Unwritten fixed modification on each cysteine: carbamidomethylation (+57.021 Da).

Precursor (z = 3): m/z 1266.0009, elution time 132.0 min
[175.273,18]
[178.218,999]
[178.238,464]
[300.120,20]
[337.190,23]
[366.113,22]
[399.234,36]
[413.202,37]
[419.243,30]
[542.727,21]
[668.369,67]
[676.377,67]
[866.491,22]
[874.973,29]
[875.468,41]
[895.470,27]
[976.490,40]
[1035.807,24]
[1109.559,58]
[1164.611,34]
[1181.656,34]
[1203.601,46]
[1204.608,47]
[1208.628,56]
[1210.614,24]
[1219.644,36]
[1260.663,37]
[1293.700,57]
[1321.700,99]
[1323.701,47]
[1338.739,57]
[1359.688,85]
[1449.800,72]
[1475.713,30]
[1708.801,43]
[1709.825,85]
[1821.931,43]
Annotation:
419.243: y3
676.377: y6
976.490: y9
1203.601: y11
1359.688: y13
1708.801: y16
1821.931: y17
399.234: b3
668.369: b6
1109.559: b10
1208.628: b11
1321.700: b12
1449.800: b13
874.973: b16 2+
300.120: internal-PSD
413.202: internal-PSDI
875.468: b16 2+ M+1
1204.608: y11 M+1
Top candidate: RIEPTAPESQVLKPSDIILSFDGVNIANDGTVPFR, 90%
Modified residues: none; Elemental formula: C169H271N45O54; Calculated mass: 3794.9843 Da; Bond coverage: 14 of 34; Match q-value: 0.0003; Residues whose order the peaks leave open: R1-E3, P4-A6, P7-Q10, P14-D16, S20-D22, G23-V24, N25-I26, A27-D29, G30-V32, P33-R35

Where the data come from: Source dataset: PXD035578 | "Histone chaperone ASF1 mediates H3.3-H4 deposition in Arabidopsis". This sample is of Arabidopsis thaliana origin. Cleaved with trypsin. Frag. method: HCD.